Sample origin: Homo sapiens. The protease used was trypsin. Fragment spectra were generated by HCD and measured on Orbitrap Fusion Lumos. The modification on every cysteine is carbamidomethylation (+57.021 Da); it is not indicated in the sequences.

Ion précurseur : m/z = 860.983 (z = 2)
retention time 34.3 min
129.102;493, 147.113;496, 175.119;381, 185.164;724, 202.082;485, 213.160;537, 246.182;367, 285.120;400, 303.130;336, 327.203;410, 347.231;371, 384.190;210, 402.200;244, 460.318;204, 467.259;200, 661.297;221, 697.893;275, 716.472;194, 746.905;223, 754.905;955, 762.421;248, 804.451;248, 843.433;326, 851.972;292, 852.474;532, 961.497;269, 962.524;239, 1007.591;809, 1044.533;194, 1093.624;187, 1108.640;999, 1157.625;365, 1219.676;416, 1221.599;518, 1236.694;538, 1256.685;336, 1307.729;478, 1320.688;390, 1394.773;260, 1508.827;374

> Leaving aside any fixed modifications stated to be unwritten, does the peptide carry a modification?
The answer is no.

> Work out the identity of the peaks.
mz,ion
147.11,y1 +K
246.18,y2 +V
347.23,y3 +T
460.32,y4 +L
716.47,y6 +KQ
1007.59,y9 +GSF
1108.64,y10 +T
1236.69,y11 +Q
1307.73,y12 +A
1394.77,y13 +S
697.89,y13^2
1508.83,y14 +N
754.91,y14^2
804.45,y15^2 +V
213.16,b2 +IV
327.20,b3 +N
129.10,y1-H2O
1219.68,y11-NH3
467.26,b5-H2O
185.16,a2
851.97,precursor-H2O^2
852.47,precursor-NH3^2
202.08,int(NS)

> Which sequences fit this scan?
IVNSAQTGSFKQLTVK 0.99

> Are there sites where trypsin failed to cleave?
Missed cleavage count: 1; located after K11.